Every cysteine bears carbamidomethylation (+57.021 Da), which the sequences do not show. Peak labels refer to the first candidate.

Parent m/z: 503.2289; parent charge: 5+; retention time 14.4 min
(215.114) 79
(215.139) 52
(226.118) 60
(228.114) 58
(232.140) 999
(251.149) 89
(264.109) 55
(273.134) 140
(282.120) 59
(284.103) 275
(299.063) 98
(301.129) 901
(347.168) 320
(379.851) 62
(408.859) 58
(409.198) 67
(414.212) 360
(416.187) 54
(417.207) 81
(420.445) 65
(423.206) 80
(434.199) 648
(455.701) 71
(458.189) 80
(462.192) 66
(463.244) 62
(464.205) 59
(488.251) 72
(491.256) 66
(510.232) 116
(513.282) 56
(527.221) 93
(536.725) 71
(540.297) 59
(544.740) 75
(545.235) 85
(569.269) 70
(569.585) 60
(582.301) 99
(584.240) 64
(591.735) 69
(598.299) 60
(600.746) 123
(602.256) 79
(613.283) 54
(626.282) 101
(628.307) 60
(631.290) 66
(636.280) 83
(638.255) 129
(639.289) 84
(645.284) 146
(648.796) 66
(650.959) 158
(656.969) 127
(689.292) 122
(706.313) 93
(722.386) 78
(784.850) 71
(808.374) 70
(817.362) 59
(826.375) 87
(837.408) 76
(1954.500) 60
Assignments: 232.140 = y2 +GR; 347.168 = y3 +N(+0.98); 434.199 = y4 +S; 706.313 = y7 +SGQ; 544.740 = y11 2+; 301.129 = b2 +YH; 414.212 = b3 +L; 513.282 = b4 +V; 628.307 = b5 +D; 569.269 = b9 2+; 379.851 = b9 3+; 408.859 = b10 3+ +S; 784.850 = b14 2+; 650.959 = b18 3+; 215.114 = y2-NH3; 416.187 = y4-H2O; 545.235 = y5-NH3; 602.256 = y6-NH3; 600.746 = y12-NH3 2+; 273.134 = a2; 251.149 = int(HL); 264.109 = int(GSH-H2O); 282.120 = int(GSH); 510.232 = int(DKEH)
Peptide call: YHLVDKEHDSAEGSHTSGQSN(+0.98)GR (very strong)
Formula: C102H154N34O41 | Calculated monoisotopic mass: 2511.1011 Da | Mass error: +2.8 ppm | Share of listed intensity explained: 59% | Bonds covered: 13 of 22 | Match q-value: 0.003 | Taxon: Homo sapiens | Neutral mass: 2511.108 Da | Residues the ladder does not order: Y1-H2, K6-D9, A11-E12, G13-S14, H15-T16, S17-G18, G22-R23

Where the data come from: In terms of species, the sample is from Homo sapiens. The sample: strain: HEK293T; material: cells; genotype: wild type. Enzymatic digestion was performed using trypsin. Instrument: Q Exactive, HCD.